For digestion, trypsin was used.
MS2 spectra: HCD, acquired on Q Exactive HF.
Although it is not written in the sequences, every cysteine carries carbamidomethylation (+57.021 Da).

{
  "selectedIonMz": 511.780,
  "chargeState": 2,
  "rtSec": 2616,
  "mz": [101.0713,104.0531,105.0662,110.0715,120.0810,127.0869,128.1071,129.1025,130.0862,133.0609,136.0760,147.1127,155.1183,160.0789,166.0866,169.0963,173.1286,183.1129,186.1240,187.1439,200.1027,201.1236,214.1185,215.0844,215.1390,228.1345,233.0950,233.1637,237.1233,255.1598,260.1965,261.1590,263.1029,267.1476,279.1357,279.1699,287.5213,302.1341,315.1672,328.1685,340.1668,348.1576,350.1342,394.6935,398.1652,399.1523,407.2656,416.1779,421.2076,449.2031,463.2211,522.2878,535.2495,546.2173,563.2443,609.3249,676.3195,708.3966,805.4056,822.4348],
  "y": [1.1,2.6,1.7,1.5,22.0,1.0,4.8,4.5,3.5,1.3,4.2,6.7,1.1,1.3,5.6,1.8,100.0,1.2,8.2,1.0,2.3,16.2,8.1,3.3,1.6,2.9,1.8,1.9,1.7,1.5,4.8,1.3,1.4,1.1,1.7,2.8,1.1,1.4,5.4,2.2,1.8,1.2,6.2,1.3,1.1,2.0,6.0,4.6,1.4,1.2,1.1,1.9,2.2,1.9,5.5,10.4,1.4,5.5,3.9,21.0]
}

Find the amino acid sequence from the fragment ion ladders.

The precursor m/z of 511.780 at charge 2+ translates to a neutral mass of 1021.545 Da.

y ladder as read from the C-terminus, with water plus a proton (19.018) as the base:
y1 147.1127: +128.0949 = K
y2 260.1965: +113.0838 = L/I
y3 407.2656: +147.0691 = F
y4 522.2878: +115.0222 = D
y5 609.3249: +87.0371 = S
y6 708.3966: +99.0717 = V
y7 822.4348: +114.0382 = N
The gap from the last y ion to the whole peptide (MH+) is 200.12, which corresponds to a gap consistent with L/I + S, or T + V

Start at 1.007 (a proton) and follow the b series from the N-terminus:
b2 201.1236: +200.1163 = a gap consistent with L/I + S, or T + V
b3 315.1672: +114.0436 = N

So far the sequence reads [200.1163]NVSDFLK, with masses in place of the unread parts. Each L may be isoleucine.

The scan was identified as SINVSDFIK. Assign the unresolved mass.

Gap 200.1163 -> SI (200.116)
The whole peptide comes to 1021.544 Da, against 1021.545 measured.

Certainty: confident, 99%
Explained peaks: Imm-F = 120.0810 | y1-H2O = 129.1025 | y1-NH3 = 130.0862 | y1 = 147.1127 | a2 = 173.1286 | b2-H2O = 183.1129 | int. NV-CO = 186.1240 | b2 = 201.1236 | int. NV = 214.1185 | int. IN = 228.1345 | int. FI-CO = 233.1637 | y2 = 260.1965 | int. FI = 261.1590 | int. DF = 263.1029 | int. VSD = 302.1341 | b3 = 315.1672 | int. SDF = 350.1342 | y3 = 407.2656 | int. NVSD = 416.1779 | int. VSDF = 449.2031 | int. SDFI = 463.2211 | y4 = 522.2878 | y5 = 609.3249 | y6 = 708.3966 | y7-NH3 = 805.4056 | y7 = 822.4348